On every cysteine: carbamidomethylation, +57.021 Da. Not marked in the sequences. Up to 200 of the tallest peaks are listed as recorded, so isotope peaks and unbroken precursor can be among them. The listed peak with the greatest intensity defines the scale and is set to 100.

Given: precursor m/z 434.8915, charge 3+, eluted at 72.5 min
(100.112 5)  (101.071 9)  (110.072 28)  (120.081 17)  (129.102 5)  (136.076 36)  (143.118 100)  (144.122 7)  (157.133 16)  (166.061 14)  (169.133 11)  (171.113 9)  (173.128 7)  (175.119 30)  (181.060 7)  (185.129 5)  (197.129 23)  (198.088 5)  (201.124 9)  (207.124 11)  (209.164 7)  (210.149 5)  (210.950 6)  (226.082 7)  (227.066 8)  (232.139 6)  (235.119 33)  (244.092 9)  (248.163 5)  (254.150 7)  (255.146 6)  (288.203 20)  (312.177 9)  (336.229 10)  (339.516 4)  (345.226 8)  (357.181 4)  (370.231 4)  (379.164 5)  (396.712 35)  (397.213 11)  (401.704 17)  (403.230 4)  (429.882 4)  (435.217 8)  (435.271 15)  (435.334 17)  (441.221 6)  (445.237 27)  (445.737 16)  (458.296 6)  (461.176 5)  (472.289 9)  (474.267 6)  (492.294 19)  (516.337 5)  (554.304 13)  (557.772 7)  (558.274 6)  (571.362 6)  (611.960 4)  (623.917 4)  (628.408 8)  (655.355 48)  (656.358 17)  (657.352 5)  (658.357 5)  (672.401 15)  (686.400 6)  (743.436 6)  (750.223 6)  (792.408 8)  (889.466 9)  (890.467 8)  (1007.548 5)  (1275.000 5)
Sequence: GLQDPHYFLGR - secure
Molecular formula: C60H87N17O16 | Cleavages seen: 8 of 10 | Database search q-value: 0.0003 | From protein: Microtubule-associated protein EB1 (CHLRE_17g741200v5, Q84TR5) | Residues: 8-18 | Observed mass: 1301.653 Da | Cleavage: one end was not made by the enzyme
Ion assignments: 175.12 [y(1)+], 232.14 [y(2)+], 345.23 [y(3)+], 492.29 [y(4)+], 655.36 [y(5)+], 792.41 [y(6)+], 396.71 [y(6)++], 889.47 [y(7)+], 445.24 [y(7)++], 171.11 [b(2)+], 557.77 [y(9)-H2O++], 143.12 [a(2)+], 207.12 [int PH-CO], 235.12 [int PH], 244.09 [int QD], 101.07 [imm Q], 110.07 [imm H], 120.08 [imm F], 136.08 [imm Y], 144.12 [a(2)+ iso1], 397.21 [y(6)++ iso1], 445.74 [y(7)++ iso1], 558.27 [y(9)-H2O++ iso1], 656.36 [y(5)+ iso1], 890.47 [y(7)+ iso1]

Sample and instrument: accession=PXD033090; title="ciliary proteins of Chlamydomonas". Sample source (organism): Chlamydomonas reinhardtii. Sample conditions: strain: 21gr (CC-1690, mt+); genotype: wild type; material: cilia. The protease here was trypsin. Mass spectrometer: Q Exactive HF. Fragmentation method: HCD.